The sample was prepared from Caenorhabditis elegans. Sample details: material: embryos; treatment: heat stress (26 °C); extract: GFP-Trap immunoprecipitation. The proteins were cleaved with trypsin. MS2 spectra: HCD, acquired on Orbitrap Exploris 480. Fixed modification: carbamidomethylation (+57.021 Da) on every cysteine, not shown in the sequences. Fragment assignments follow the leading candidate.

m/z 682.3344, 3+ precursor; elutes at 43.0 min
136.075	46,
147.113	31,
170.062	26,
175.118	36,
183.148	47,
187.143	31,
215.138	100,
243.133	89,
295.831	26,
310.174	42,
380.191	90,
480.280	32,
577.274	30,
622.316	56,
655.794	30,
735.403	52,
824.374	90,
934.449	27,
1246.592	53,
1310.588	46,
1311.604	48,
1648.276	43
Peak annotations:
136.08,immonium Y
147.11,y1
215.14,a2
243.13,b2
310.17,y2
380.19,internal LEH
480.28,y4
622.32,b5
655.79,y11^2
735.40,b6
824.37,y7
1246.59,y11-CH4SO
1310.59,y11
Best candidate: IELEHIPM[Oxidation]EINDDGIYK (high, 90%)
PTMs: oxidation on M8; Chemical formula: C90H141N21O31S; Precursor mass error: -0.5 ppm; Explained intensity: 71%; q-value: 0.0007; Precursor neutral mass: 2043.981 Da; Residues whose order the peaks leave open: I1-E2, L3-H5, P7-I10, N11-D13, G14-I15